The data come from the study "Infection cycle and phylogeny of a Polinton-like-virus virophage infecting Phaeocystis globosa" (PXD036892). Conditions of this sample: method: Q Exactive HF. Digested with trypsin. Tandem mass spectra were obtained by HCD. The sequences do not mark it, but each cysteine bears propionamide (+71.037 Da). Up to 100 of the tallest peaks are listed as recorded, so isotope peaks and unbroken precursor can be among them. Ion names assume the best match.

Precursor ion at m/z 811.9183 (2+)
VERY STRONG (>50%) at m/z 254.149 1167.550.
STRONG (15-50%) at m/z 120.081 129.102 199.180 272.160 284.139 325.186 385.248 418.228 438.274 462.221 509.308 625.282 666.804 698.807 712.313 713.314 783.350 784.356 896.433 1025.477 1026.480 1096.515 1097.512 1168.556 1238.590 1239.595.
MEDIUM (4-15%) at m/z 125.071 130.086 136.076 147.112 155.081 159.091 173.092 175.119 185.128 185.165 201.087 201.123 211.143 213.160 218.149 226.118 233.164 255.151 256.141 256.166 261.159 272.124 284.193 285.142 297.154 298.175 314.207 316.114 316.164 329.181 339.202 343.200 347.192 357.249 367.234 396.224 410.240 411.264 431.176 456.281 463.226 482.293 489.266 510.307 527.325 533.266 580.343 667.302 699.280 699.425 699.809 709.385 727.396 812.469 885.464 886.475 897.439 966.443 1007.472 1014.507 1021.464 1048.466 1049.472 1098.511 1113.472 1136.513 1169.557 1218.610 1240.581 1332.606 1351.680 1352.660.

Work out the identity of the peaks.
129.102 y1-H2O; 130.086 y1-NH3; 136.076 immonium Y; 147.112 y1; 155.081 b2-H2O; 173.092 b2; 185.128 internal LA; 185.165 internal VL-CO; 201.087 internal AE; 201.123 y2-NH3; 213.160 internal VL; 218.149 y2; 254.149 b3-H2O; 255.151 b3-H2O isotope; 256.166 internal LAA; 272.124 internal AAE; 272.160 b3; 314.207 internal TVL; 316.114 internal DEA; 329.181 y3-H2O; 347.192 y3; 357.249 a4; 367.234 b4-H2O; 385.248 b4; 438.274 b5-H2O; 456.281 b5; 462.221 y4; 463.226 y4 isotope; 509.308 b6-H2O; 510.307 b6-H2O isotope; 580.343 b7-H2O; 625.282 y5; 709.385 b8-H2O; 712.313 y6; 713.314 y6 isotope; 727.396 b8; 783.350 y7; 784.356 y7 isotope; 896.433 y8; 897.439 y8 isotope; 1007.472 y9-H2O; 1025.477 y9; 1026.480 y9 isotope; 1096.515 y10; 1097.512 y10 isotope; 1098.511 y10 2nd isotope; 1167.550 y11; 1168.556 y11 isotope; 1169.557 y11 2nd isotope; 1238.590 y12; 1239.595 y12 isotope; 1351.680 y13

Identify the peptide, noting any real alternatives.
ATVLAAAELASYDEAK - very high
Another precursor seems to contribute: VSFAGFEGEPLAPSSK, 2+, precursor 811.91. Ions: 418.228 y4; 489.266 y5; 885.464 y9; 1014.507 y10; 1021.464 b10